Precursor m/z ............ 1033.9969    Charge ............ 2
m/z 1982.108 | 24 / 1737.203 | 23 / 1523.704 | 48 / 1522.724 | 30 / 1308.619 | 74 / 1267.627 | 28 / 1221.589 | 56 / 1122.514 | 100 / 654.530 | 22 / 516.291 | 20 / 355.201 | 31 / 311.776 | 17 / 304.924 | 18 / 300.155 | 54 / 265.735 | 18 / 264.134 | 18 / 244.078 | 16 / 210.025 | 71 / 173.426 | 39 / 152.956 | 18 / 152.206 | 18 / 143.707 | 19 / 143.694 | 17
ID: LEGMLSQSVSSQYNMAGVR(+10.01)
ID confidence: 90%
Also possible: none in contention
Elemental formula: C79[13C]6H141N21[15N]4O30S2; Error: -0.4 ppm; Source protein: Methylosome subunit pICln (CLNS1A, P54105); Location: 188-206; Organism: Homo sapiens
Assigned peaks: 300.155 -> b3; 1122.514 -> y10; 1221.589 -> y11; 1308.619 -> y12; 1523.704 -> y14

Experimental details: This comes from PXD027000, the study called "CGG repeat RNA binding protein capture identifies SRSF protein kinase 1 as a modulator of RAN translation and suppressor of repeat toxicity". The sample was taken from Homo sapiens. Conditions of this sample: strain: HEK293T; material: cells; extract: FLAG pull-down of PP7-tagged RNA. The proteins had been digested by trypsin. Precursors were fragmented using HCD; instrument: Orbitrap Fusion.